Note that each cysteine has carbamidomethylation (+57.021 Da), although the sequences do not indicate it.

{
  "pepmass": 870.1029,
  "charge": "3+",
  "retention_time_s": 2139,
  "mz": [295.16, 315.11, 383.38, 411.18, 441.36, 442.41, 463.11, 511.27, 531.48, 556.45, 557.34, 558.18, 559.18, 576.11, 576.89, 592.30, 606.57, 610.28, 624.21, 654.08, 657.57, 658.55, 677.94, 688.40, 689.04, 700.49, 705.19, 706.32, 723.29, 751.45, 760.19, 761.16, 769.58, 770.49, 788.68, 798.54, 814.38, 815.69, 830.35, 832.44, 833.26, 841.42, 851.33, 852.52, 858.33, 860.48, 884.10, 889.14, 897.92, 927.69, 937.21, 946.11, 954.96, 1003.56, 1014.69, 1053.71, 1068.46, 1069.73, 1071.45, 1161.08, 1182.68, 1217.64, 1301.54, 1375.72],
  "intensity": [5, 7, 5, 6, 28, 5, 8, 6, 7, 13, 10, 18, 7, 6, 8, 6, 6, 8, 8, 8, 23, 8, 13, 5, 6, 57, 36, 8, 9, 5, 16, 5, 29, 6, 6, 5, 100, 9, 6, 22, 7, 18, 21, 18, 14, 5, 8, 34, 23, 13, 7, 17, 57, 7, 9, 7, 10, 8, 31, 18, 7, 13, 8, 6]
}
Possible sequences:
1) VHTGDQLAAGDEITEGSINPSDILR (99%)
Formula: C109H178N32O42
Calculated mass: 2607.2776 Da
Precursor error: +3.5 ppm
Bond coverage: 12 of 24
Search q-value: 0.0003
Order not fixed by the main ion series: V1-L7, G10-I13, S21-I23
Peak identities:
y7 814.38
b19^2 954.96
y6 700.49
b14^2 705.19
b18-H2O^2 889.14
y10 1071.45
b15^2 769.58
b18^2 897.92
b17-H2O^2 832.44
b23^2 1161.08
b17^2 841.42
b19-H2O^2 946.11
y16^2 858.33
b24^2 1217.64
y8 927.69
y9 1014.69
y12 1301.54
a6 610.28
y10-H2O 1053.71
b20^2 1003.56
y11-H2O 1182.68
y3-H2O 383.38
b7 751.45

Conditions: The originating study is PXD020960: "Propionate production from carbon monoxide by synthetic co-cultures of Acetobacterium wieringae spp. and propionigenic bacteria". Species in the dataset: Acetobacterium wieringae and Anaerotignum neopropionicum DSM 3847. Sample conditions: strain: Acetobacterium wieringae strain JM + Anaerotignum neopropionicum DSM 3847; material: cell pellet; treatment: carbon monoxide with 20 mM acetate; medium: basal medium with 1 mM formate, 0.1 g/L yeast extract, 20 mM acetate, CO/N2/CO2 (50:30:20) headspace; time: day 4; extract: SDS lysate, in-gel trypsin digest; fraction: gel slice 1. The sample was digested using trypsin. Instrument and fragmentation method: LTQ Orbitrap, CID. The fragment scans are low resolution (about ±0.5 m/z).